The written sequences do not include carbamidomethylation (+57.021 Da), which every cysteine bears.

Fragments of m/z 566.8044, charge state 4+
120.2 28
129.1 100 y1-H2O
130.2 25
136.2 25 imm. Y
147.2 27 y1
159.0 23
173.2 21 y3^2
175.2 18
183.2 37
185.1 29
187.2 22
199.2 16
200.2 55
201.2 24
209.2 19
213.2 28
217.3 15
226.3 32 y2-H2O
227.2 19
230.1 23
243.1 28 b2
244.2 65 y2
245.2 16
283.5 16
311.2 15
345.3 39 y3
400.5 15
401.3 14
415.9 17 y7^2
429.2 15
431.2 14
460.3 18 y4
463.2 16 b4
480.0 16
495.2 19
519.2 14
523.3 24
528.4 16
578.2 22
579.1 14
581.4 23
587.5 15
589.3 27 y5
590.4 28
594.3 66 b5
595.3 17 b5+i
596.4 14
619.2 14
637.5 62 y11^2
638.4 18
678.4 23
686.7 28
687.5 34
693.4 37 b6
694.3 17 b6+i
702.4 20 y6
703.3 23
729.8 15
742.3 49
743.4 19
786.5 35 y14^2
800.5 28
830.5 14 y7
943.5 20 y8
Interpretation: NKYGMVAQVTQTLKLEDTPK - 99%
Chemical formula: C99H166N26O32S
Theoretical neutral mass: 2263.1882 Da
Precursor error: +0.1 ppm
Source protein: Apolipoprotein B-100 (APOB, P04114)
Organism: Homo sapiens
Precursor neutral mass: 2263.188 Da

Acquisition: Sample: Homo sapiens. Conditions of this sample: material: cerebrospinal fluid; time: first demyelinating attack. Enzyme used for proteolysis: trypsin. Measured on Orbitrap Fusion. The fragment scans are low resolution (about ±0.5 m/z).